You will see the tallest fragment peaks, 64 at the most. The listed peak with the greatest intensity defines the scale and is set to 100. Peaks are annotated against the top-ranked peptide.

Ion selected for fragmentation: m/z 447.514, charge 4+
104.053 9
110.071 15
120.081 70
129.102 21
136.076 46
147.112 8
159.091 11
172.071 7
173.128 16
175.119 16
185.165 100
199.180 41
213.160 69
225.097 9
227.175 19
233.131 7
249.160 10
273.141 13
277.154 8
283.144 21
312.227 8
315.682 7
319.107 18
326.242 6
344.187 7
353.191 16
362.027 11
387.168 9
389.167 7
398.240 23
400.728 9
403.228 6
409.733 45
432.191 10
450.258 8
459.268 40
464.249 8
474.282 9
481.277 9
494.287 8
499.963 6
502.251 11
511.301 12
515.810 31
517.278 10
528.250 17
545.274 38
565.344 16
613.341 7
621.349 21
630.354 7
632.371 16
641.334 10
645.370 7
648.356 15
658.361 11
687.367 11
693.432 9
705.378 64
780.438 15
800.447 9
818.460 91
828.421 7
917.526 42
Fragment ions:
185.165  int IV-28
818.460  y7
213.160  int IV
705.378  y6
409.733  y7^2+
917.526  y8
199.180  a2
459.268  y8^2+
545.274  b5
515.810  y9^2+
398.240  b4
129.102  y1-18
227.175  b2
319.107  int GNM[Oxidation]
528.250  b5-17
353.191  y6^2+
565.344  y10^2+
110.071  imm H
648.356  y5
511.301  y4
658.361  b6
502.251  int LGHH[Carbamidomethyl]
432.191  int LGNM[Oxidation]
641.334  b6-17
517.278  a5
693.432  b7-64
481.277  b5-64
104.053  imm M
147.112  y1
312.227  int VIV
389.167  int GHH[Carbamidomethyl]
172.071  int GN
326.242  int IVI
Putative IDs:
- LLGNM[Oxidation]IVIVLGHH[Carbamidomethyl]LGK, likely

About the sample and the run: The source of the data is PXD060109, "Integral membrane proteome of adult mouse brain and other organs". Sample source (organism): Mus musculus. Experimental condition: genotype: wild type; material: lung; extract: integral membrane fraction (carbonate-extracted); time: adult. The protease here was trypsin.